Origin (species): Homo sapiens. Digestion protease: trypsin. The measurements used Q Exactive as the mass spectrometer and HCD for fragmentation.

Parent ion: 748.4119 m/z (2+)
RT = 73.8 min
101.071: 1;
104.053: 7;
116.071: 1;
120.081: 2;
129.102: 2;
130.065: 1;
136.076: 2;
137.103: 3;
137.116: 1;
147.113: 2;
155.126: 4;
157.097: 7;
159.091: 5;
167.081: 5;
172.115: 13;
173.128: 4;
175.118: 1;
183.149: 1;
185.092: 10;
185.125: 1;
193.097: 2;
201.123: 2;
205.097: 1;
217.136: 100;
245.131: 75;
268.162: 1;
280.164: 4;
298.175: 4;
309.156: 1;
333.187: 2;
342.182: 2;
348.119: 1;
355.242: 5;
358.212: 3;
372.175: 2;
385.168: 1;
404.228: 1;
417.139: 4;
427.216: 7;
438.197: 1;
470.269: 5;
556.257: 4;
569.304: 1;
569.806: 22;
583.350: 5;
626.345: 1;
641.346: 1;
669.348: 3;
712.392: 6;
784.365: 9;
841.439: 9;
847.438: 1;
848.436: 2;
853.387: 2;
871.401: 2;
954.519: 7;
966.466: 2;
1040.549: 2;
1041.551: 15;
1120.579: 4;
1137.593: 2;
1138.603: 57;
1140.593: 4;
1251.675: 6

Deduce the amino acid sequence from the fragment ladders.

Precursor m/z 748.4119 at 2+ works out to 1494.809 Da neutral mass.

Reading from the C-terminal end, the y series starts at water plus a proton (19.018):
y1 155.126: +136.108 = K(+8.01)
y3 355.242: +200.116 = maybe L/I + S, or T + V; order not shown
y4 470.269: +115.027 = D
y5 583.350: +113.081 = L/I
y6 712.392: +129.042 = E
y7 841.439: +129.047 = E
y8 954.519: +113.080 = L/I
y9 1041.551: +87.032 = S
y10 1138.603: +97.052 = P
y11 1251.675: +113.072 = L/I
Going from the last y ion to the whole peptide (MH+): 244.14 = maybe L/I + M; order not shown

Starting from a proton (1.007), the b series reads from the N-terminus:
b2 245.131: +244.124 = maybe F + P, or L/I + M; order not shown
b3 358.212: +113.081 = L/I

These singly charged ions give only part of the sequence: {244.124}LPSLEELD{200.116}K(+8). Leu and Ile weigh the same, so both are written L.

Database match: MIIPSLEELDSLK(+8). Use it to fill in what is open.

244.124: MI, 244.125 by calculation
200.116: SL, 200.116 by calculation
Calculated mass 1494.809 Da; observed 1494.809 Da.

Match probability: 99%
Fragment ions: 155.126 = y_1 | 355.242 = y_3 | 470.269 = y_4 | 583.350 = y_5 | 712.392 = y_6 | 841.439 = y_7 | 954.519 = y_8 | 1041.551 = y_9 | 1138.603 = y_10 | 569.806 = y_10++ | 1251.675 = y_11 | 626.345 = y_11++ | 245.131 = b_2 | 358.212 = b_3 | 137.116 = y_1-H2O | 1120.579 = y_10-H2O | 217.136 = a_2 | 157.097 = internal PS-CO | 167.081 = internal PS-H2O | 173.128 = internal SL-CO | 185.092 = internal PS | 201.123 = internal SL | 280.164 = internal IPS-H2O | 298.175 = internal IPS | 372.175 = internal LEE | 427.216 = internal PSLE | 556.257 = internal PSLEE | 104.053 = imm M